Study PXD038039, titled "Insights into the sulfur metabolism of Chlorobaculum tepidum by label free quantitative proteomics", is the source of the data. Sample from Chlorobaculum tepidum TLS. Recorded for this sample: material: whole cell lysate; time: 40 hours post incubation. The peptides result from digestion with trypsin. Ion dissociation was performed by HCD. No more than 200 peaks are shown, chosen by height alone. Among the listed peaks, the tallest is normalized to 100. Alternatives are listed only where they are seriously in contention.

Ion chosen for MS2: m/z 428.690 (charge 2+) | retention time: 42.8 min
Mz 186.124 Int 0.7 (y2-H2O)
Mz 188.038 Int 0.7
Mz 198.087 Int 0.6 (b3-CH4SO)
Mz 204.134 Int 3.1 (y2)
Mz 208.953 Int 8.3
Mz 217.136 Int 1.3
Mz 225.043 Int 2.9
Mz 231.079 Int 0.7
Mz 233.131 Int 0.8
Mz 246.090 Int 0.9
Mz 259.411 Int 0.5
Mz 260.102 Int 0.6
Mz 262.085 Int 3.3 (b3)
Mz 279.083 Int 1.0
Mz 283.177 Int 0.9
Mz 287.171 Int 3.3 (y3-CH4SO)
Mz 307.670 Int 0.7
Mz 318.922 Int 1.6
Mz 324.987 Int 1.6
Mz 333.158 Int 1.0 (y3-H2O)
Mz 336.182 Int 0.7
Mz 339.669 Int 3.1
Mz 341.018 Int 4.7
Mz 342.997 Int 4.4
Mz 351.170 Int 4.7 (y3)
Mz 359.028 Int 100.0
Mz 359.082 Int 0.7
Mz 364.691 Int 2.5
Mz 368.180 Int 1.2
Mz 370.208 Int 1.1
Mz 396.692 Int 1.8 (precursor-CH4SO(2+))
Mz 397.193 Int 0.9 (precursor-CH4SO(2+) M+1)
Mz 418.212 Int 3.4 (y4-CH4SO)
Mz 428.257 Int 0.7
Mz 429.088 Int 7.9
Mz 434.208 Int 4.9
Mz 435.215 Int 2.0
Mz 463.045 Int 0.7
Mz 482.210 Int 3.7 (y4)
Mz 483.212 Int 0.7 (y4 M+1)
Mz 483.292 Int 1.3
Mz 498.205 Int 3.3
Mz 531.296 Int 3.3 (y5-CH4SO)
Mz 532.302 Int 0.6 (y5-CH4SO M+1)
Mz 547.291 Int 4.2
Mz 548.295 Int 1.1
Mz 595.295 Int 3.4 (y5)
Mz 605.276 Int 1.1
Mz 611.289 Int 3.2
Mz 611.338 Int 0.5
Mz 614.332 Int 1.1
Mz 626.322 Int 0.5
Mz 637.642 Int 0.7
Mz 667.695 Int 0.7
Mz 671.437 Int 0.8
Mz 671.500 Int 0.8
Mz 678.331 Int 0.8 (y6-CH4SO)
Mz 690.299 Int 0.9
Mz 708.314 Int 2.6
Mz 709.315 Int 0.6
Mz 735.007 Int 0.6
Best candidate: GGM(+15.99)IMM(+15.99)GK
Probability correct: 80%
Close rivals: GGMIM(+15.99)M(+15.99)GK (5%)
The peaks do not settle the modification site.
Protein: Serine hydroxymethyltransferase (glyA, Q8KC36); Residues: 235-242; Taxon: Chlorobaculum tepidum